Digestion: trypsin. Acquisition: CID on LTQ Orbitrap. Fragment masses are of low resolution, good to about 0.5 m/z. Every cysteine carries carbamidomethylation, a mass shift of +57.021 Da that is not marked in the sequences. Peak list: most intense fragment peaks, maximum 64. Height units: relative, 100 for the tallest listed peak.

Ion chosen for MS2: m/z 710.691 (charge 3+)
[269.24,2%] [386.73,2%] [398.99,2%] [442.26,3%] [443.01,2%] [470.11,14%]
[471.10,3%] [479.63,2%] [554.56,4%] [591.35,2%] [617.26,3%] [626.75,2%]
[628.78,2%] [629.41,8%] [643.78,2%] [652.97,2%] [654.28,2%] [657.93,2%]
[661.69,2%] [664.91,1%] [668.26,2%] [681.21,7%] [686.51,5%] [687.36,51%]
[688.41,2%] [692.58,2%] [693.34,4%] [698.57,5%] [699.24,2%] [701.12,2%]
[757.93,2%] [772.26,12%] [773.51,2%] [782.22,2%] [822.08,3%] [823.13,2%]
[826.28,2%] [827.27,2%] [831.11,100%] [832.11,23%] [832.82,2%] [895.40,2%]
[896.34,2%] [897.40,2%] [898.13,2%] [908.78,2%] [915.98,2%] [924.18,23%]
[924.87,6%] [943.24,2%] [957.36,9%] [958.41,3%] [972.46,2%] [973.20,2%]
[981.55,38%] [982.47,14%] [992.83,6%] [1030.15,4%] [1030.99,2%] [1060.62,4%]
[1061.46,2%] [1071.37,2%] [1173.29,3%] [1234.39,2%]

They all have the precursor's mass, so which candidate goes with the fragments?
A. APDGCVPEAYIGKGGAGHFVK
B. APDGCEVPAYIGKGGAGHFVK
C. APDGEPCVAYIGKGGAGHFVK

C
Number of matched b and y ions: 17 for A, 18 for B and 20 for C.

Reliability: almost certain, 99%
Peak annotations:
| m/z | ion |
|---|---|
| 772.26 | y8 |
| 386.73 | y8++ |
| 957.36 | y10 |
| 617.26 | y12++ |
| 652.97 | y13++ |
| 782.22 | y15++ |
| 831.11 | y16++ |
| 895.40 | y17++ |
| 924.18 | y18++ |
| 981.55 | y19++ |
| 687.36 | y20+++ |
| 470.11 | b5 |
| 826.28 | b8 |
| 1173.29 | b11 |
| 471.10 | b5 13C |
| 958.41 | y10 13C |